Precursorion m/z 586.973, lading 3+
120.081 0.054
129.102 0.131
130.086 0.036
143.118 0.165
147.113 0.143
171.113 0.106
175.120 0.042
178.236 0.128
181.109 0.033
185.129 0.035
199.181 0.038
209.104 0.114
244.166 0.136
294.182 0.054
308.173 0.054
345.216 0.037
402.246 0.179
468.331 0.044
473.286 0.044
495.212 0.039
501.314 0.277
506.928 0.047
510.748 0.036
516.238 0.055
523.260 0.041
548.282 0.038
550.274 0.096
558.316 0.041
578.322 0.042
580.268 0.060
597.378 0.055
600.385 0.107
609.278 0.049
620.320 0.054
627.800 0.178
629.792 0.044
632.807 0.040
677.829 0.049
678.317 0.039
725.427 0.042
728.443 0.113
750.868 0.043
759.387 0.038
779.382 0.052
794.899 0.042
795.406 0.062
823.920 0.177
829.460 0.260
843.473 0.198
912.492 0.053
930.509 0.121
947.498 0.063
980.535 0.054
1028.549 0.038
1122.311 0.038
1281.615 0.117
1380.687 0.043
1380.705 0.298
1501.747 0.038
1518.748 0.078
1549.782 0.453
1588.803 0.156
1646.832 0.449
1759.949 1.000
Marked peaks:
y1 +R	175.12
y4 +GGL	402.25
y5 +V	501.31
y6 +V	600.39
y7 +Q	728.44
y8 +D	843.47
y9 +H	980.54
y10^2 +D	548.28
y12 +VW	1380.71
y13^2 +H	759.39
y14 +A	1588.80
y14^2	794.90
b2 +AV	171.11
b7	779.38
b9^2 +HD	516.24
b10^2 +Q	580.27
y11-17^2	632.81
y13-17^2	750.87
a2	143.12
internal VAH	308.17
y14^2 M+1	795.41
Proposed peptide: AVAHVWDHDQVVGGLR, probability 99%
Modified residues: none
Bond coverage: 11 of 15
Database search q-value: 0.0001
Observed mass: 1757.897 Da
Residues whose order the peaks leave open: A1-V2, V5-W6, G13-L15

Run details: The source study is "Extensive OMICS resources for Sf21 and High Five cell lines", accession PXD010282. Species listed for the study: Spodoptera frugiperda and Trichoplusia ni. Experimental condition: strain: High Five; material: cells; extract: tryptic peptides, high pH reversed-phase prefractionated; method: MaxQuant Andromeda peak list, HCD FTMS. The digestion used trypsin. The software merged each recognised isotope cluster into one peak at charge 1.